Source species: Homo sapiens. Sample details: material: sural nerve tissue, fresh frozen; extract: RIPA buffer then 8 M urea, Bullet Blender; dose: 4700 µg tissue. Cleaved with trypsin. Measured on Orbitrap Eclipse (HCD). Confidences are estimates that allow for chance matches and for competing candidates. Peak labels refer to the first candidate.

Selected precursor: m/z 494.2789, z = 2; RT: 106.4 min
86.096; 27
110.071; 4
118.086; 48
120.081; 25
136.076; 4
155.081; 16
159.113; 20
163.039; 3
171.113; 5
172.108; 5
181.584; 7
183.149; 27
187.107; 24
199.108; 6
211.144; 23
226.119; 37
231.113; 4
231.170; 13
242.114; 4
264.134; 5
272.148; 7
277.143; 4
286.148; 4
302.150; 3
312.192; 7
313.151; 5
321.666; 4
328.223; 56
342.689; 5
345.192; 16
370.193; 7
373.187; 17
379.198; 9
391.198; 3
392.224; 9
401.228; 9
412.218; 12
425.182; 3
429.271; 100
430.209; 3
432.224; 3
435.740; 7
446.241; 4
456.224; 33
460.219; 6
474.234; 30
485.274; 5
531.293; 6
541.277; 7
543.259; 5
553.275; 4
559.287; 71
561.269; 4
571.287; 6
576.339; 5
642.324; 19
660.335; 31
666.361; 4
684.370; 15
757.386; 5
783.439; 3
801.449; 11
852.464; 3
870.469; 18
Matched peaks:
y4	429.271
b6	559.287
y3	328.223
y1	118.086
PGA internal	226.119
b7	660.335
PGAFT internal	474.234
PL-CO internal	183.149
L/I immonium	86.096
F immonium	120.081
b2	187.107
PL internal	211.144
a2	159.113
b7-H2O	642.324
b9	870.469
PGAF internal	373.187
PG internal	155.081
y2	231.170
b5	412.218
y8	801.449
b6-H2O	541.277
TPL internal	312.192
PGAFTP internal	571.287
TP internal	199.108
a6	531.293
SPGA internal	313.151
b8	757.386
TP-CO internal	171.113
precursor-H2O(2+)	485.274
y5	576.339
SPG internal	242.114
b9-H2O	852.464
y8-H2O	783.439
Match: VSPGAFTPLV, high, 99%
Mods: none | Error: -0.4 ppm | Bonds covered: 6 of 9 | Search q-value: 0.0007 | Neutral mass: 986.543 Da | Residues the ladder does not order: V1-S2, P3-A5